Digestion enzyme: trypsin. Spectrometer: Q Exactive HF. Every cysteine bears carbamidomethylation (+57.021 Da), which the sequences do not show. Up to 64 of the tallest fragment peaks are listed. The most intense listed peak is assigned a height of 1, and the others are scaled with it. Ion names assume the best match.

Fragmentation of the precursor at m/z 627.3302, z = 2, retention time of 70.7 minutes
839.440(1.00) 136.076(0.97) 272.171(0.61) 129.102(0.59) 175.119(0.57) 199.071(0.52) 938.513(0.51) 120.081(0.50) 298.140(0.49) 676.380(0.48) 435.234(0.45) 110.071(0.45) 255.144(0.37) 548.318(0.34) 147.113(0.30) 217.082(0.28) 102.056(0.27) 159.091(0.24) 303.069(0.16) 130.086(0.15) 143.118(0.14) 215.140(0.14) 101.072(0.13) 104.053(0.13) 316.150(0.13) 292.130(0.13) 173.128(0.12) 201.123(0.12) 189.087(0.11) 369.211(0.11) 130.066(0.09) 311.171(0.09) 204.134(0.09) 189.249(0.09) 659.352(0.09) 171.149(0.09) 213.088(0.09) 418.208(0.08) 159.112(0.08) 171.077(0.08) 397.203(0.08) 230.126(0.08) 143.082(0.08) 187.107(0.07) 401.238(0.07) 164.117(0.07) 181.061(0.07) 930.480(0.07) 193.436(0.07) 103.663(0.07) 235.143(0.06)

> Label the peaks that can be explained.
  175.12 y1
  272.17 y2
  435.23 y3
  548.32 y4
  676.38 y5
  839.44 y6
  938.51 y7
  217.08 b2
  316.15 b3
  255.14 y2-NH3
  418.21 y3-NH3
  659.35 y5-NH3
  199.07 b2-H2O
  298.14 b3-H2O
  102.06 a1
  189.09 a2
  159.11 internal SV-CO
  187.11 internal SV
  292.13 internal YQ
  101.07 imm Q
  136.08 imm Y

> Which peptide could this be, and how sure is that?
ESVVYQIYPR
Est. probability: 0.99

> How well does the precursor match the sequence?
The error is +0.5 ppm relative to the theoretical m/z of 627.3299.

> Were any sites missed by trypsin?
It has none.

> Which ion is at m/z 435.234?
m/z: 435.234 | Ion: y3 | Description: the last 3 residues (YPR), charge 1+